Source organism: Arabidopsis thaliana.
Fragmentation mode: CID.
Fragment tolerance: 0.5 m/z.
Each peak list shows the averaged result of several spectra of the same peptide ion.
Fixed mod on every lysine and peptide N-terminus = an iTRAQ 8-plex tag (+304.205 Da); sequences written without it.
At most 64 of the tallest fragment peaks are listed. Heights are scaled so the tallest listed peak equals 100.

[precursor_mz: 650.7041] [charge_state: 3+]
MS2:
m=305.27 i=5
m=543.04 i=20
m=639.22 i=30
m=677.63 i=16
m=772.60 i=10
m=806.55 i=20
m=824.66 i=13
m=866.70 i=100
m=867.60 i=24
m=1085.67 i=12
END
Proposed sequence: AFPSITYMAVNK
Reliability: 0.60
Labelled peaks: 543.04 -> b7(2+) | 866.70 -> y5 | 867.60 -> y5 iso1